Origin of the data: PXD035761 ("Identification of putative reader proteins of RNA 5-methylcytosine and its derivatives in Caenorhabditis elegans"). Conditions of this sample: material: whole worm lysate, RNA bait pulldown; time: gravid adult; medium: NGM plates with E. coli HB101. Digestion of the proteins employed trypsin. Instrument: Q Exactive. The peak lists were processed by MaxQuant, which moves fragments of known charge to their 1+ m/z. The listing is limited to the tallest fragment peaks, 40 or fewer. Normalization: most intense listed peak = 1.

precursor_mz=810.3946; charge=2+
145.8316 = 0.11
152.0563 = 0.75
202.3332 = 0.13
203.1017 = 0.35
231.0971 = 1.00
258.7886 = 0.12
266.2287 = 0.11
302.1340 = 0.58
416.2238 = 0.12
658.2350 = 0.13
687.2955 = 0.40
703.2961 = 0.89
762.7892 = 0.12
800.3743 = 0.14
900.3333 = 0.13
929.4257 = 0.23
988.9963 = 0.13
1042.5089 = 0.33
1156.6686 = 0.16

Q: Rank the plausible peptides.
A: TEAYLLEIYDDFK
Probability correct: 0.99

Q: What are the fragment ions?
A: y5 = 687.2955, y6 = 800.3743, y7 = 929.4257, y8 = 1042.5089, b2 = 231.0971, b3 = 302.1340, a2 = 203.1017

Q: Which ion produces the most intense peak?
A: Ion b2 is the peak at m/z 231.0971: the first 2 residues (TE), charge 1+.

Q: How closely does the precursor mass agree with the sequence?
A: Calculated m/z: 810.3956; error: -1.2 ppm.

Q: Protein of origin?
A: ATPase family protein 2 homolog (cdc-48.3, Q21222), residues 705 to 717.